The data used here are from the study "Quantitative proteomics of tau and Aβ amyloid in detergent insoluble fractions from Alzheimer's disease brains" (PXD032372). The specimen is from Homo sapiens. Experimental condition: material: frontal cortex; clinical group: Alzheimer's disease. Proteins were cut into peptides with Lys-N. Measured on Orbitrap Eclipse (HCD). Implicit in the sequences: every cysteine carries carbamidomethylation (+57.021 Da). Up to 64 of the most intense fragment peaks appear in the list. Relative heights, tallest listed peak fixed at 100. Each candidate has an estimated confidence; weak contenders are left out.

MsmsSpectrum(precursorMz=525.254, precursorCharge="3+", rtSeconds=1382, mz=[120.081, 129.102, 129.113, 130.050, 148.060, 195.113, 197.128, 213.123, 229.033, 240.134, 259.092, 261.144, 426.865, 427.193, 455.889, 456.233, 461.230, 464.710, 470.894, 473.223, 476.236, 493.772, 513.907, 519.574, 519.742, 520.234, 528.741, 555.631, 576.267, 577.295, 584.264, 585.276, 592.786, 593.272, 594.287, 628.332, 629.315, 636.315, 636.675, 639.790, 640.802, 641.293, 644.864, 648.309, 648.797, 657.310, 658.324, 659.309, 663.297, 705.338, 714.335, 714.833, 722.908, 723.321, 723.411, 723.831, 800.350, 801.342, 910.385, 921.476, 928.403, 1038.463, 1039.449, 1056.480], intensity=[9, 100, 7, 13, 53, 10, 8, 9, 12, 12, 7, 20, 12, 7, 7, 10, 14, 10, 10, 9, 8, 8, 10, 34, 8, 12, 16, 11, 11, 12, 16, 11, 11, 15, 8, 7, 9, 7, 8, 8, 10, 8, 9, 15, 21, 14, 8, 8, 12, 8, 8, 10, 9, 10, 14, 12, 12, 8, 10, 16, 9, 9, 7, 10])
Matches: {"KEEFEHQQKELE": 0.99}
Elemental formula: C68H104N18O25
Calculated monoisotopic mass: 1572.7420 Da
Matched intensity: 41%
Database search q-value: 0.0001
Source protein: Heat shock cognate 71 kDa protein (HSPA8, P11142)
Observed mass: 1572.740 Da
Peaks accounted for: {"imm F": 120.081, "y1-H2O": 130.050, "y1": 148.060, "b2-H2O": 240.134, "internal EE": 259.092, "y2": 261.144, "y7++": 456.233, "b7++": 464.710, "p-NH3+++": 519.574, "b8++": 528.741, "y9-H2O++": 585.276, "b9++": 592.786, "y9++": 594.287, "y5-H2O": 628.332, "y5-NH3": 629.315, "b10-H2O++": 648.309, "b10-NH3++": 648.797, "b10++": 657.310, "b5": 663.297, "b11-NH3++": 705.338, "b6": 800.350, "b8-H2O": 1038.463, "b8-NH3": 1039.449, "b8": 1056.480}